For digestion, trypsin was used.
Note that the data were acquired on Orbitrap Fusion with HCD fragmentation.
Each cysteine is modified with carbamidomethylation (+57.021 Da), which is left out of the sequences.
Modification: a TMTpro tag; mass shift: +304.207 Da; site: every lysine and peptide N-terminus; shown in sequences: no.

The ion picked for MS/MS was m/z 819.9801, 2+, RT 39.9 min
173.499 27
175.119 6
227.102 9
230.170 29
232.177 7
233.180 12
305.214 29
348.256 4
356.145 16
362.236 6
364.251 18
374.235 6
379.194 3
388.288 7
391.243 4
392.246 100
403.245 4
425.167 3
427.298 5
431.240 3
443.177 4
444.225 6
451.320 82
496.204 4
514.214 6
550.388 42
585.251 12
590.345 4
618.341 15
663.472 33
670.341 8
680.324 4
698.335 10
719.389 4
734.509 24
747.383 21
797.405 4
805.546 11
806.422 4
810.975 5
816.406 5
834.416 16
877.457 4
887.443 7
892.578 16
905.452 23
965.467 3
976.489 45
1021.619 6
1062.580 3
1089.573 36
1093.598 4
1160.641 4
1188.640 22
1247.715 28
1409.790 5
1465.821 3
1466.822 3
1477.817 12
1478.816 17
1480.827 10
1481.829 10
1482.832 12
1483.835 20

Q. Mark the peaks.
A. y1 +K (451.320); y2 +V (550.388); y3 +L (663.472); y4 +A (734.509); y5 +A (805.546); y6 +S (892.578); y7 +E (1021.619); y9 +PE (1247.715); b1 +S (392.246); b3 +PE (618.341); b4 +E (747.383); b5 +S (834.416); b6 +A (905.452); b7 +A (976.489); b8 +L (1089.573); b9 +V (1188.640); b5-H2O (816.406); b6-H2O (887.443); a1 (364.251); a3 (590.345); a4 (719.389); a5 (806.422); a6 (877.457); a9 (1160.641); precursor-H2O 2+ (810.975); int. PE (227.102); int. PEE (356.145); int. PEES (443.177); int. PEESA (514.214); int. PEESAA (585.251); intact tag (305.214)

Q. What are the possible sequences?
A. {"SPEESAALVK": 0.99}

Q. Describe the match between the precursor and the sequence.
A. Calculated m/z 819.9815 implies an error of -1.8 ppm.

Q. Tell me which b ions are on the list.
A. b1, b3, b4, b5, b6, b7, b8 and b9.

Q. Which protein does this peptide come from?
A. Geranylgeranyl transferase type-2 subunit alpha (Rabggta, Q08602), residues 81 to 90.